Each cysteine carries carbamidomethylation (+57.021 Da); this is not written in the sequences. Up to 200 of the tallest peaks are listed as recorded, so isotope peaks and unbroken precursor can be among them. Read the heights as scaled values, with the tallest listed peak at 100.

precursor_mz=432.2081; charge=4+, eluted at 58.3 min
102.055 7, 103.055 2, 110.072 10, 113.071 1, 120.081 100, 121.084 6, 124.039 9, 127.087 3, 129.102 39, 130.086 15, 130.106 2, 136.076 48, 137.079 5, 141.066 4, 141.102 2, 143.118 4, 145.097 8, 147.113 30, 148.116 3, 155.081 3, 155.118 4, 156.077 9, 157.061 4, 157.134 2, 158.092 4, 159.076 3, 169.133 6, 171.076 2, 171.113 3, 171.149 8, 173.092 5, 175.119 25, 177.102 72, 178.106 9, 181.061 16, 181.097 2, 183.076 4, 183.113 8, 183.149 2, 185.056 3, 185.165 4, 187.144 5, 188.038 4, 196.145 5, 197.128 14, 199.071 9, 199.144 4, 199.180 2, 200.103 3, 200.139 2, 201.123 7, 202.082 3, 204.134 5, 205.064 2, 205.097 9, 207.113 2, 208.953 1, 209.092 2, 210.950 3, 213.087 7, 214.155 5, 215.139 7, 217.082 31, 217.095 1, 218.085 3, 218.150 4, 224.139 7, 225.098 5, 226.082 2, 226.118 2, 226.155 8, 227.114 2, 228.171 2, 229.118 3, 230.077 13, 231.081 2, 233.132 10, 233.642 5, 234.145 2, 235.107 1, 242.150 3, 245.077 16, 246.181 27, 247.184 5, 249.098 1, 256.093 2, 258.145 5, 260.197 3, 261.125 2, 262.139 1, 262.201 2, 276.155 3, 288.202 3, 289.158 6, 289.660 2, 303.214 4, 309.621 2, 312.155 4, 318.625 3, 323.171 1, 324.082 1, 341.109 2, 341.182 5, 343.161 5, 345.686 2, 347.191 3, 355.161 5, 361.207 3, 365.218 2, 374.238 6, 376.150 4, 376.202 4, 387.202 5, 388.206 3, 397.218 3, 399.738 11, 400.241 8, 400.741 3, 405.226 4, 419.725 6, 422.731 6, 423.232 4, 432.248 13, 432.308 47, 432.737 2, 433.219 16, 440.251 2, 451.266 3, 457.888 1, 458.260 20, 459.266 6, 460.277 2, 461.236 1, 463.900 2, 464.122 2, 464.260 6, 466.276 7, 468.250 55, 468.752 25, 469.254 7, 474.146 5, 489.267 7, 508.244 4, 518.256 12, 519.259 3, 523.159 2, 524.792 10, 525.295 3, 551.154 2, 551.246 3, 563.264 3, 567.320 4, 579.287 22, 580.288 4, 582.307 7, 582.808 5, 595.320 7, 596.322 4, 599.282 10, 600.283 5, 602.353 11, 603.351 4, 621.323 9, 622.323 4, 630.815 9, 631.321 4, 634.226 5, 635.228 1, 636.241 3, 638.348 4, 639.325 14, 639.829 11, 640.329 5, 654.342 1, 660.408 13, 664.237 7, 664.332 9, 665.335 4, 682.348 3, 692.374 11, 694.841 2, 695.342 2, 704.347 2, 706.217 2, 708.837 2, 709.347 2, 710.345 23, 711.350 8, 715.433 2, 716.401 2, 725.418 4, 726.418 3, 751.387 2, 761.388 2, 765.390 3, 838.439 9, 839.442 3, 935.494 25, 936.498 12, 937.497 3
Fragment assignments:
m/z 102.055: imm(E)
m/z 120.081: imm(F)
m/z 121.084: imm(F) 13C
m/z 136.076: imm(Y)
m/z 137.079: imm(Y) 13C
m/z 158.092: y1-NH3
m/z 175.119: y1
m/z 177.102: a2
m/z 178.106: a2 13C
m/z 201.123: internal DL-CO
m/z 202.082: internal ND-CO
m/z 205.097: b2
m/z 217.082: internal DE-CO
m/z 218.085: internal DE-CO 13C
m/z 226.155: internal PK
m/z 229.118: internal DL
m/z 230.077: internal ND
m/z 231.081: internal ND 13C
m/z 233.642: y3²⁺
m/z 234.145: y3²⁺ 13C
m/z 245.077: internal DE
m/z 289.158: y4-H2O²⁺
m/z 289.660: y4-H2O²⁺ 13C
m/z 303.214: y2
m/z 341.182: internal PKD
m/z 343.161: internal NDL
m/z 419.725: y6²⁺
m/z 466.276: y3
m/z 468.250: y7²⁺
m/z 468.752: y7²⁺ 13C
m/z 469.254: y7²⁺ 13C2
m/z 474.146: internal DEND
m/z 524.792: y8²⁺
m/z 525.295: y8²⁺ 13C
m/z 582.307: y9²⁺
m/z 582.808: y9²⁺ 13C
m/z 595.320: y4
m/z 596.322: y4 13C
m/z 630.815: y10-NH3²⁺
m/z 631.321: y10-NH3²⁺ 13C
m/z 639.325: y10²⁺
m/z 639.829: y10²⁺ 13C
m/z 640.329: y10²⁺ 13C2
m/z 694.841: y11-H2O²⁺
m/z 695.342: y11-NH3²⁺
m/z 710.345: y5
m/z 711.350: y5 13C
m/z 838.439: y6
m/z 839.442: y6 13C
m/z 935.494: y7
m/z 936.498: y7 13C
m/z 937.497: y7 13C2
Call: GFDENDLPKDEYKR
Confidence: 99%
Mods: none
Chemical formula: C75H112N20O27
Explained intensity: 46%
Backbone bonds with an ion: 11 of 13
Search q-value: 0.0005
Neutral mass: 1724.803 Da

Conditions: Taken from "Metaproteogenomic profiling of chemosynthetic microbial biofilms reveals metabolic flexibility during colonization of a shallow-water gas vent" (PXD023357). Sample details: organism: microbial mat metagenome (Epsilon- and Gammaproteobacteria); material: filamentous microbial biofilm; setting: shallow-water marine gas vent, about 3 m depth; extract: total protein, Laemmli buffer and urea, in-gel trypsin digest; method: label-free nanoLC-MS/MS, C18, Q Exactive HF, data-dependent acquisition. enzyme=trypsin.